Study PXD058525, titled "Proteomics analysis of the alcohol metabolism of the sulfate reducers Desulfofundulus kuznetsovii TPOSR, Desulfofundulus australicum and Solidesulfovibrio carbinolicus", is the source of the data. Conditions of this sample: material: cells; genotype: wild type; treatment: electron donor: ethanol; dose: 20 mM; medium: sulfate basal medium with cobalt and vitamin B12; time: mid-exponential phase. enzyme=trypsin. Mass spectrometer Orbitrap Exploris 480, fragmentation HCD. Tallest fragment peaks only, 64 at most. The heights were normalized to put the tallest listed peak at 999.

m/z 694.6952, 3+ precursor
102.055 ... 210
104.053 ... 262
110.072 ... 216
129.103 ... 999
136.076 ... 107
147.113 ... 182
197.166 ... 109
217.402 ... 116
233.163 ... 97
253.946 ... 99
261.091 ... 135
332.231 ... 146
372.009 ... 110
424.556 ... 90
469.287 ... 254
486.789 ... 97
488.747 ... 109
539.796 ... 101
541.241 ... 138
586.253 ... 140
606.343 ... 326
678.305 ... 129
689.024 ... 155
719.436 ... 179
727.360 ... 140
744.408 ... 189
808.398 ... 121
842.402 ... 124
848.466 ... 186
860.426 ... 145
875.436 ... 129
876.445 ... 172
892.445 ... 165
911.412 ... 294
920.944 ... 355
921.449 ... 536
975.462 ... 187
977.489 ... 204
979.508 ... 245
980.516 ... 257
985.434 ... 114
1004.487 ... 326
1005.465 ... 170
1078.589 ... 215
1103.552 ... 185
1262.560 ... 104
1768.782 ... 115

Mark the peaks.
y(1)	147.113
y(3)	332.231
y(4)	469.287
y(5)	606.343
y(6)	719.436
y(7)	848.466
y(8)	979.508
y(9)	1078.589
y(9)++	539.796
y(13)++	808.398
y(15)++	892.445
y(16)++	920.944
y(17)++	977.489
b(7)	744.408
b(8)	875.436
b(9)	1004.487
b(10)	1103.552
y(1)-H2O	129.103
precursor-NH3+++	689.024
int. ME	261.091
imm E	102.055
imm M	104.053
imm H	110.072
imm Y	136.076
y(16)++ isotope	921.449
y(8) isotope	980.516

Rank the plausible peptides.
* KLGPAYNMEVMEIHHGKK (high, 99%)

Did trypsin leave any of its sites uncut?
The sequence shows 2: after K1 and K17.

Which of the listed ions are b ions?
b7, b8, b9 and b10.